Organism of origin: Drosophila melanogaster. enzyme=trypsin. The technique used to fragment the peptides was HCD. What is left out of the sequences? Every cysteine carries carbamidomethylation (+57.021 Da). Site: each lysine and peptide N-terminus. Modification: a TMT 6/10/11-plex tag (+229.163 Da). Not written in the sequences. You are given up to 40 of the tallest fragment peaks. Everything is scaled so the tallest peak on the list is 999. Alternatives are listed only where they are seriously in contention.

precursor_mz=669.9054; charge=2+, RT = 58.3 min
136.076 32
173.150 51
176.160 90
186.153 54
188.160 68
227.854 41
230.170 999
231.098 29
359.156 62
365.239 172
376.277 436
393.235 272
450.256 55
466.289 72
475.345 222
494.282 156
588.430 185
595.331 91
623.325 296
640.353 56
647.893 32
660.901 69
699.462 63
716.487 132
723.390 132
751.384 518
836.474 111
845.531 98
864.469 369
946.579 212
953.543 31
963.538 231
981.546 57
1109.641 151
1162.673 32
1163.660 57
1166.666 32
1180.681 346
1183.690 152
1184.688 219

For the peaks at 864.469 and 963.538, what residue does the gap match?
Subtraction gives 99.069, which matches the residue mass of valine (V) (99.068).

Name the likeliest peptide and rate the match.
YTEQLVK
Assignment confidence: 0.99

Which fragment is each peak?
Imm-Y	136.076
tag ion	230.170
internal TE	231.098
internal TEQ	359.156
a1	365.239
y1	376.277
b1	393.235
a2	466.289
y2	475.345
b2	494.282
y3	588.430
a3	595.331
b3	623.325
precursor-18^2	660.901
y4-17	699.462
y4	716.487
a4	723.390
b4	751.384
a5	836.474
y5	845.531
b5	864.469
y6	946.579
b6	963.538

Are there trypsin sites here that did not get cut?
Missed sites: 0.